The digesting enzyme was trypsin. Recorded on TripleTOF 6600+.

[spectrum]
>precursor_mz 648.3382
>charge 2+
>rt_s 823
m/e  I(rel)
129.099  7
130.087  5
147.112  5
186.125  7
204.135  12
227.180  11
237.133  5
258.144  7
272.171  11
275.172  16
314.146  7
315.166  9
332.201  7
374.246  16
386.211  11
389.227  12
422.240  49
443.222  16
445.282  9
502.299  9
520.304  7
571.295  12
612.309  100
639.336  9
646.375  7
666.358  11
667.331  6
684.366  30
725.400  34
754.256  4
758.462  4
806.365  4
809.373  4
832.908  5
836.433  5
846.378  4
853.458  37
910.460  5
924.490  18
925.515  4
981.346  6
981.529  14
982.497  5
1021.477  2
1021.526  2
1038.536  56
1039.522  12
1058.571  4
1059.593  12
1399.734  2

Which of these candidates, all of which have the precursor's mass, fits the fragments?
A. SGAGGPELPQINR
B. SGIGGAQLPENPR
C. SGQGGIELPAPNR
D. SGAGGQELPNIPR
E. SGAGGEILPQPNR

Choice B, SGIGGAQLPENPR. Matched b and y ions by option: 0 for A, 14 for B, 2 for C, 1 for D and 2 for E.

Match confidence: confident
Identified fragments: y2 (272.17), y3 (386.21), y5 (612.31), y6 (725.40), y7 (853.46), y8 (924.49), y9 (981.53), y10 (1038.54), b3 (258.14), b4 (315.17), b6 (443.22), b7 (571.30), b8 (684.37), b10 (910.46), y7-NH3 (836.43), y10-NH3 (1021.53), b8-H2O (666.36), b8-NH3 (667.33), parent-H2O²⁺ (639.34), int GGAQ (314.15)